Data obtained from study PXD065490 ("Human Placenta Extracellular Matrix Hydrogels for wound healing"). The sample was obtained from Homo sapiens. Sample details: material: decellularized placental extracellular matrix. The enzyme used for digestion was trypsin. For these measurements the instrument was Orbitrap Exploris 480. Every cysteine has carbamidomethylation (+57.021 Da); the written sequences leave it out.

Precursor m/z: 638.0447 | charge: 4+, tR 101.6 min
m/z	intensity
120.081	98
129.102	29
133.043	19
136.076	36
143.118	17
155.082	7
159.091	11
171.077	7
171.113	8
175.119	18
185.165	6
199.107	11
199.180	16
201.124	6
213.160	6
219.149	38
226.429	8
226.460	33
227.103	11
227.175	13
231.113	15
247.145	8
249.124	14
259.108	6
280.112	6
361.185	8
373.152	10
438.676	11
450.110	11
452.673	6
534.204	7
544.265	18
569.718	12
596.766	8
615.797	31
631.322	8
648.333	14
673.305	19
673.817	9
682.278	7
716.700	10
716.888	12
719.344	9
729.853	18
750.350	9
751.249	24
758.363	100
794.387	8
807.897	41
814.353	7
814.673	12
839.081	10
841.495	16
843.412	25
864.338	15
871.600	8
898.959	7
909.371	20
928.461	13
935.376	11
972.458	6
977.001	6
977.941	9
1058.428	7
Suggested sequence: CECFPGLAVGLDGRVCVDTHMR 0.99
Modifications: only the fixed ones; Monoisotopic mass: 2548.1443 Da; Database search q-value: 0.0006; Protein: Fibrillin-1 (FBN1, P35555); Residues: 637-658; Protein's organism: Homo sapiens; Precursor neutral mass: 2548.150 Da
Peaks accounted for:
120.08 imm. F
133.04 a1
143.12 GL-CO internal
155.08 PG internal
171.11 GL internal
175.12 y1
450.11 b3
534.20 ECFP internal
544.27 y4
615.80 y10++
673.31 y11++
729.85 y12++
751.25 b6
758.36 y6
807.90 y14++
843.41 y15++
864.34 b7
928.46 y17++
935.38 b8
977.00 y18++